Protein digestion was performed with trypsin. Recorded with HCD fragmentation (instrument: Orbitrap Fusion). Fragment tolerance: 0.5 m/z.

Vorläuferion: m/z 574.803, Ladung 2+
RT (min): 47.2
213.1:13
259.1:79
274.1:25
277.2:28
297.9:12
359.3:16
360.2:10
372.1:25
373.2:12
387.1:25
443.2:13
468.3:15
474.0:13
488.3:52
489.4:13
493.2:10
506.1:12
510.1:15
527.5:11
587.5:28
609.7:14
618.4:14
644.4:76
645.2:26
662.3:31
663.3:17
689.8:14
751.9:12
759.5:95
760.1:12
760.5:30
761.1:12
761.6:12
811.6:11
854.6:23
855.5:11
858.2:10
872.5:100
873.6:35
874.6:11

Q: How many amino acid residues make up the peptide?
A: It contains 10 residues.

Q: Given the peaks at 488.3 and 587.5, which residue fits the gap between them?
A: The gap comes to 99.2. The residue that fits is valine (V), residue mass 99.1.

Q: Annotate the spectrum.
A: 274.1 = y2, 488.3 = y4, 587.5 = y5, 644.4 = y6, 759.5 = y7, 872.5 = y8, 277.2 = b2, 259.1 = b2-18, 372.1 = b3-18, 489.4 = y4+i, 645.2 = y6+i, 873.6 = y8+i

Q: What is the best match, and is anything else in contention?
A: EM[+15.9949]LDGVTIVR
ID confidence: 99%
Runners-up: none in contention

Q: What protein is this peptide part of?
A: Large ribosomal subunit protein uL6z/uL6y (RPL9B, P49209), residues 130 to 139 (not unique: other genes encoding it, 5).

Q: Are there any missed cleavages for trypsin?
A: Count: 0.

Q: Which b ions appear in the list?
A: b2.

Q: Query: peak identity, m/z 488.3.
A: m/z 488.3 = y4; the last 4 residues (TIVR), charge 1+.